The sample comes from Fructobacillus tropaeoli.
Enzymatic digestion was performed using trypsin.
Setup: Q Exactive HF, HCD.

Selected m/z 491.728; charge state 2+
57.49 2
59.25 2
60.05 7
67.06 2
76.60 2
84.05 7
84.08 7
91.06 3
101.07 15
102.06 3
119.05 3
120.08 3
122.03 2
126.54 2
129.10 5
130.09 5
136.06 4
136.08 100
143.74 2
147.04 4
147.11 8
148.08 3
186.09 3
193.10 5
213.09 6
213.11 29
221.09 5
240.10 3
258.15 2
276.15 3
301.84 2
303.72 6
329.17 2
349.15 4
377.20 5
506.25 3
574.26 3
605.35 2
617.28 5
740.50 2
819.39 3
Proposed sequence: YGQQETEK
P(correct): 0.99
PTMs: none | Molecular formula: C41H63N11O17 | Backbone bonds with an ion: 7 of 7 | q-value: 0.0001 | Precursor neutral mass: 981.441 Da
Annotation:
147.11 → y(1)
276.15 → y(2)
377.20 → y(3)
506.25 → y(4)
819.39 → y(7)
221.09 → b(2)
349.15 → b(3)
129.10 → y(1)-H2O
130.09 → y(1)-NH3
258.15 → y(2)-H2O
617.28 → y(5)-NH3
193.10 → a(2)
186.09 → internal GQ
84.05 → immonium E-H2O
84.08 → immonium K-NH3
101.07 → immonium Q
102.06 → immonium E
136.08 → immonium Y